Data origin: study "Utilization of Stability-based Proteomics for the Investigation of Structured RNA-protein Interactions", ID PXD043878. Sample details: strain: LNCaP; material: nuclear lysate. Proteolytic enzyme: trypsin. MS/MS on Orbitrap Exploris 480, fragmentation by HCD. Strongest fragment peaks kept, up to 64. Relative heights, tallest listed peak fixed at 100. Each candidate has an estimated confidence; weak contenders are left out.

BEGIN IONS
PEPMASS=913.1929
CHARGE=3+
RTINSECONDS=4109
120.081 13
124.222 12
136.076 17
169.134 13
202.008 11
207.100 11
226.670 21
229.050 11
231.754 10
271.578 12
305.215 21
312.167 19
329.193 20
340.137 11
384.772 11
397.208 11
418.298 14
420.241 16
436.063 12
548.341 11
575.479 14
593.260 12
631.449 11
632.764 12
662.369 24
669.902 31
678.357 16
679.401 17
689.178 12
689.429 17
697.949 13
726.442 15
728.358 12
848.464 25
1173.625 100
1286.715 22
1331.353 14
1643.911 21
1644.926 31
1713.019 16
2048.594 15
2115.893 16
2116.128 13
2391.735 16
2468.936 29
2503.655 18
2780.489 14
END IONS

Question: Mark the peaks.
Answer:
329.193  y3
678.357  y6
848.464  y8
1173.625  y11
1286.715  y12
1643.911  y15
420.241  b1
662.369  b3
669.902  b6(2+)
726.442  b7(2+)
312.167  y3-NH3
397.208  internal PVEA
120.081  Imm-F
136.076  Imm-Y
305.215  whole tag
1644.926  y15 iso1

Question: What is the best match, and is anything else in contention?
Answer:
  [+304.2071]-DLEK[+304.2071]PFLLPVEAVYSVPGR (99%)

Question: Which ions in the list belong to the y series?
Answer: y3, y6, y8, y11, y12 and y15.

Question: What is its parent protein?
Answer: Elongation factor Tu, mitochondrial (TUFM, P49411), residues 256 to 274.

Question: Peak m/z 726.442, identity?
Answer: m/z 726.442 represents b7(2+), namely the first 7 residues (DLEKPFL), charge 2+.

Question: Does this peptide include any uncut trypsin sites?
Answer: No missed cleavages.